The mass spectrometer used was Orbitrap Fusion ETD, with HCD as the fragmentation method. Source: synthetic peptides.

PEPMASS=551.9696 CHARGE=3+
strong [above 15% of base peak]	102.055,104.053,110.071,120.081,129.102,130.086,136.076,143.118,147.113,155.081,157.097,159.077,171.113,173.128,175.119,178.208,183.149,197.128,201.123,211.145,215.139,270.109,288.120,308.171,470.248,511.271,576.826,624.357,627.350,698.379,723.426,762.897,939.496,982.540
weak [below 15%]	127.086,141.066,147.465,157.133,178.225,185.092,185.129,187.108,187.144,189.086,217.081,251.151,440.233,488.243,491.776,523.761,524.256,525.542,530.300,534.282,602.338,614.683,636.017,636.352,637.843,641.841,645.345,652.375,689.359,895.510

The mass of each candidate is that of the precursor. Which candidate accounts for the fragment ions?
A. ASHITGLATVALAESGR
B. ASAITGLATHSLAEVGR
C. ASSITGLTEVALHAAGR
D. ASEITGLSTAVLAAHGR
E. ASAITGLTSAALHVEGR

Option D. A count of matched b and y ions gives 2 for A, 2 for B, 4 for C, 12 for D and 4 for E.

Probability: 0.99
Assigned peaks: [(102.055, "E immonium"), (110.071, "H immonium"), (141.066, "b2-H2O"), (159.077, "b2"), (175.119, "y1"), (270.109, "b3-H2O"), (288.120, "b3"), (440.233, "y4"), (491.776, "y10^2"), (511.271, "y5"), (576.826, "y12^2"), (624.357, "y6"), (627.350, "y13^2"), (723.426, "y7"), (895.510, "y9"), (982.540, "y10")]